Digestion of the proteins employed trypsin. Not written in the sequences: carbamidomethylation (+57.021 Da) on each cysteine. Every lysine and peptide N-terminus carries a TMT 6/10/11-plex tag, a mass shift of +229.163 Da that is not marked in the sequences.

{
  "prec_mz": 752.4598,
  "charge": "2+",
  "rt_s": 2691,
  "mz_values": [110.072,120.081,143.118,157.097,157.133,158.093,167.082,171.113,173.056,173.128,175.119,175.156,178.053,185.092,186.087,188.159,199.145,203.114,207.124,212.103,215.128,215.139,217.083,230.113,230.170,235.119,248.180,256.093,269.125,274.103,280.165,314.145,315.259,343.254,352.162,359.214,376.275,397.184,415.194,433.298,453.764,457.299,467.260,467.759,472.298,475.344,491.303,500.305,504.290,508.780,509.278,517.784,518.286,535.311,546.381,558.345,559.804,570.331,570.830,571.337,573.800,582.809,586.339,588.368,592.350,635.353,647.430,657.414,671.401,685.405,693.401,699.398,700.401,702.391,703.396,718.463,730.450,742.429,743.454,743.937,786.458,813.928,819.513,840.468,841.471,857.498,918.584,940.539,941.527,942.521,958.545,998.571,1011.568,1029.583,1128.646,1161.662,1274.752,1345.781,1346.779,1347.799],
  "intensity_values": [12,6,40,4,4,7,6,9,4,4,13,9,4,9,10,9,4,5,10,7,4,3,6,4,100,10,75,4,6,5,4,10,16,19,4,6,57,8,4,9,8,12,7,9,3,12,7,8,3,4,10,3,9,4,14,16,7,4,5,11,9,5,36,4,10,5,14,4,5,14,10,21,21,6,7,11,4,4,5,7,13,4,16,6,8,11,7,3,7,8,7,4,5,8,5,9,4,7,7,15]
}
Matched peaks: y(1) +K = 376.275; y(2) +V = 475.344; y(3) +A = 546.381; y(4) +T = 647.430; y(5) +A = 718.463; y(6) +T = 819.513; y(7) +V = 918.584; y(9) +NE = 1161.662; b(1) +I = 343.254; b(2) +N = 457.299; b(3) +E = 586.339; b(4) +V = 685.405; b(5) +T = 786.458; b(6) +A = 857.498; b(7) +T = 958.545; b(8) +A = 1029.583; b(9) +V = 1128.646; b(6)-17 = 840.468; b(7)-18 = 940.539; b(7)-17 = 941.527; b(8)-18 = 1011.568; a(1) = 315.259; a(3) = 558.345; a(4) = 657.414; prec-18^2 = 743.454; prec-17^2 = 743.937; whole tag = 230.170
Peptide candidates:
1) INEVTATAVK [confident, 99%]
Modified residues: only the fixed ones | Molecular formula: C61[13C]8H120N14[15N]2O20 | Theoretical neutral mass: 1502.9074 Da | Share of listed intensity explained: 42% | Bonds covered: 9 of 9 | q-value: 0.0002 | Measured neutral mass: 1502.905 Da | Stretches of unproven order: none